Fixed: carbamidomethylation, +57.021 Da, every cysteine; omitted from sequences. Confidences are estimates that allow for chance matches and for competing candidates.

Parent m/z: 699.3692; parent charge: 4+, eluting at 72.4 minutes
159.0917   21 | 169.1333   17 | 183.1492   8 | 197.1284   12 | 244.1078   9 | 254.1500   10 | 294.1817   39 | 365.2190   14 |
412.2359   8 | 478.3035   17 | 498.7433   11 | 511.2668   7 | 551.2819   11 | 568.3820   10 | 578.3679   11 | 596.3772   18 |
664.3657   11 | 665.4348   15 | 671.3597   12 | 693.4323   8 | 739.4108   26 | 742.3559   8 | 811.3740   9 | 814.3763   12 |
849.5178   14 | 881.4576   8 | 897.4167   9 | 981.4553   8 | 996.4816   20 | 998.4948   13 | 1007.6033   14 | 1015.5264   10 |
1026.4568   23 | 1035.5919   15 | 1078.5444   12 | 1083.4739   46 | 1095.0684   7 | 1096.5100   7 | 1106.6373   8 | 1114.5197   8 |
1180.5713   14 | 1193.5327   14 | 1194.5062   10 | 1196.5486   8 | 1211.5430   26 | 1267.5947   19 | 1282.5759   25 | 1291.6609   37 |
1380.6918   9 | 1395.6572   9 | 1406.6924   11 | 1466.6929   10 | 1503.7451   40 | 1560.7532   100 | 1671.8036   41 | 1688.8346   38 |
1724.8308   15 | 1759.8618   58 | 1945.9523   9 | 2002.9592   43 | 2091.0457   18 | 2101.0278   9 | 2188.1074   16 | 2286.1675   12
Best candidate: KKEPIPVGWAQGPDGRPTTDADLAFK (confidence 99%)
PTMs: none | Share of listed intensity explained: 59% | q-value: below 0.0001 | Source protein: Malate dehydrogenase (g.23220, A0A1B6FSY4) | Neutral mass: 2793.448 Da | Order not shown by the fragments: K1-I5, G15-R16, P17-D20, A21-D22, F25-K26
Explained peaks: imm(W) 159.0917, int PV-28 169.1333, int PV 197.1284, int GW 244.1078, int PVG 254.1500, y2 294.1817, y3 365.2190, b11^3 412.2359, y4 478.3035, int PVGWA 511.2668, a5 568.3820, b5-18 578.3679, b5 596.3772, y6 664.3657, a6 665.4348, b6 693.4323, b8 849.5178, a9 1007.6033, b9 1035.5919, y10 1078.5444, b10 1106.6373, y12 1291.6609, y13 1406.6924, y14 1503.7451, y15 1560.7532, y16-17 1671.8036, y16 1688.8346, y17 1759.8618, y18 1945.9523, y19 2002.9592

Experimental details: Recorded for this sample: organism: Cuerna striata; material: spermatostyles (pooled from several males); extract: SDS-PAGE gel slice, in-gel tryptic digest; fraction: gel slice 3. Protease: trypsin. Instrument used: Orbitrap Fusion Lumos.